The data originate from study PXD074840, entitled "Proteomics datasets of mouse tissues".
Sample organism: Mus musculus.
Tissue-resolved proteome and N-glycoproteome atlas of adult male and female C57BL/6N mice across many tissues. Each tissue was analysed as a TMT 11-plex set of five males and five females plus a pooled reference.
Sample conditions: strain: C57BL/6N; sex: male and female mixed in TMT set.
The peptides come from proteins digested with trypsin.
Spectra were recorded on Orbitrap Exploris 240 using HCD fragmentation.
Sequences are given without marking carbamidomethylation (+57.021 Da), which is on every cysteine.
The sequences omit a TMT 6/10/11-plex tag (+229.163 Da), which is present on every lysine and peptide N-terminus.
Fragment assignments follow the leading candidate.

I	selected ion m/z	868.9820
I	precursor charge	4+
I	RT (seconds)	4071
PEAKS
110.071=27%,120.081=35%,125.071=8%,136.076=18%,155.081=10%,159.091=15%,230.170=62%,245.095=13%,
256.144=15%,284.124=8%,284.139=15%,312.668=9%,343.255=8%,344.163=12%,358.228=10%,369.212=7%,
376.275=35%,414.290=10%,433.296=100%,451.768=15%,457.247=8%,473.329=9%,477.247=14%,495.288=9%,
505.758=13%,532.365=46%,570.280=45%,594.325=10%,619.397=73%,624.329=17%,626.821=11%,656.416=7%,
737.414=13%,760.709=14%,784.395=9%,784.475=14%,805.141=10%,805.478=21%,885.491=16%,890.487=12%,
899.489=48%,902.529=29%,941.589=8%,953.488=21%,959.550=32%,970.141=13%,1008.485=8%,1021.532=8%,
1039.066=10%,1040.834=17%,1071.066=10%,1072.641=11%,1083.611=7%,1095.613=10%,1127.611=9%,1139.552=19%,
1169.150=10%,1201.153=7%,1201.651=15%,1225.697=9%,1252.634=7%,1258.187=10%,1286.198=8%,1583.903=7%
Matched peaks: {"y2": 433.296, "y4": 619.397, "cleaved tag": 230.170, "b12++": 899.489, "y3": 532.365, "b8++": 570.280, "F immonium": 120.081, "y1": 376.275, "y7": 959.550, "y6": 902.529, "H immonium": 110.071, "b6": 953.488, "y5": 805.478, "b8": 1139.552, "b3": 624.329, "b17++ isotope": 1201.651, "y6++": 451.768, "W immonium": 159.091, "internal PW": 284.139, "internal PW-CO": 256.144, "b6++": 477.247, "b4": 737.414, "b7++": 505.758, "internal PM[+15.9949]": 245.095, "internal PM[+15.9949]V": 344.163, "b12-H2O++": 890.487, "y8": 1072.641, "b9++": 626.821, "b15++": 1071.066, "b1": 358.228, "internal GP": 155.081, "b16++": 1127.611, "b2": 495.288, "b3++": 312.668, "b14++": 1021.532, "b19++": 1286.198, "internal PM[+15.9949]VL": 457.247, "b17++": 1201.153, "b4++": 369.212, "b9": 1252.634}
Possible identities:
1. QHEITDGEITSKPM[+15.9949]VLFLGPWSVGK	confident
Modifications: oxidation on M14
Calculated monoisotopic mass: 3471.9044 Da
Precursor error: -1.6 ppm
Explained intensity: 78%
Backbone bonds with an ion: 20 of 24
From protein: Sarcalumenin (Srl, Q7TQ48)
Neutral mass: 3471.899 Da